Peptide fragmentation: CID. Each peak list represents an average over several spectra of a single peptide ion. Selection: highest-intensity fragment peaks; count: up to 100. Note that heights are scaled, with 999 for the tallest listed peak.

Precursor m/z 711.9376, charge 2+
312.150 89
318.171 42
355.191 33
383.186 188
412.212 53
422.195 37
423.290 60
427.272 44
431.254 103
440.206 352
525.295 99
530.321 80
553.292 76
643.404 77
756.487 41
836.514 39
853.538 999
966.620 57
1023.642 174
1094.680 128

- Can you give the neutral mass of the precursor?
  Mass (neutral) 1421.861 Da, computed as (m/z − 1.00728) × 2.

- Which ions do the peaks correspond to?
  318.17 = y3, 431.25 = y4, 530.32 = y5, 643.40 = y6, 756.49 = y7, 853.54 = y8, 427.27 = y8++, 966.62 = y9, 1023.64 = y10, 1094.68 = y11, 836.51 = y8-NH3, 312.15 = b3-NH3, 383.19 = b4-NH3, 440.21 = b5-NH3, 553.29 = b6-NH3, 423.29 = internal PLLV

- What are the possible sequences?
  QSLAGIPLLVLGNK
Est. probability: 99%